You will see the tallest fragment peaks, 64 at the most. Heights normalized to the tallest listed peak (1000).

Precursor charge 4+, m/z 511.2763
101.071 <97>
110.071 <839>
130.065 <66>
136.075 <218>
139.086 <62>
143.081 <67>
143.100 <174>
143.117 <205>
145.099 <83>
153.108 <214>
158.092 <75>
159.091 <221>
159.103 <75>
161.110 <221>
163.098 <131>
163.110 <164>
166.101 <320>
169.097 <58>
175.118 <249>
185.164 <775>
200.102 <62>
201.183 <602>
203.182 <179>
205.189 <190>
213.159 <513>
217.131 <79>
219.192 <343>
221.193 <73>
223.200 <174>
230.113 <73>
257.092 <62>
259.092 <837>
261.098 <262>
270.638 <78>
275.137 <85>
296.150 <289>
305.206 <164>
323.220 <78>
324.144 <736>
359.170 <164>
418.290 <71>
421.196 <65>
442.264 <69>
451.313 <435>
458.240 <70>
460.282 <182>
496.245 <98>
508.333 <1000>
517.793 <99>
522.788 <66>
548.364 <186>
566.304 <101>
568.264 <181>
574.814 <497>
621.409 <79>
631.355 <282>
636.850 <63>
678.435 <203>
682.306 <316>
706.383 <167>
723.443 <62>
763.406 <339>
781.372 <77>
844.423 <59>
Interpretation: HWPFNVINDNTRPK(itraq8) (99%)
Mods: an iTRAQ 8-plex tag on K14
Precursor error: -1.9 ppm
Observed mass: 2041.076 Da
Order taken from the database: H1-W2, N10-R12
Annotated peaks:
101.071 <97> none
110.071 <839> immonium H
130.065 <66> none
136.075 <218> none
139.086 <62> none
143.081 <67> none
143.100 <174> none
143.117 <205> none
145.099 <83> none
153.108 <214> none
158.092 <75> none
159.091 <221> immonium W
159.103 <75> none
161.110 <221> none
163.098 <131> none
163.110 <164> none
166.101 <320> none
169.097 <58> none
175.118 <249> none
185.164 <775> none
200.102 <62> none
201.183 <602> none
203.182 <179> none
205.189 <190> none
213.159 <513> none
217.131 <79> none
219.192 <343> none
221.193 <73> none
223.200 <174> none
230.113 <73> none
257.092 <62> none
259.092 <837> none
261.098 <262> none
270.638 <78> none
275.137 <85> none
296.150 <289> a2+
305.206 <164> none
323.220 <78> none
324.144 <736> b2+
359.170 <164> internal-PFN
418.290 <71> none
421.196 <65> b3+
442.264 <69> none
451.313 <435> y1+
458.240 <70> internal-PFNV
460.282 <182> y5++
496.245 <98> b8-NH3++
508.333 <1000> none
517.793 <99> y6++
522.788 <66> none
548.364 <186> y2+
566.304 <101> y7-NH3++
568.264 <181> b4+
574.814 <497> y7++
621.409 <79> none
631.355 <282> y8++
636.850 <63> none
678.435 <203> none
682.306 <316> b5+
706.383 <167> none
723.443 <62> none
763.406 <339> none
781.372 <77> b6+
844.423 <59> none

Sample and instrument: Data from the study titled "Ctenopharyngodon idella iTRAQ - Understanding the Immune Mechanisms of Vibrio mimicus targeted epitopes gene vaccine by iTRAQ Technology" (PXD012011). The biological material was derived from Ctenopharyngodon idella. Protein cleavage by trypsin. Which instrument? Q Exactive.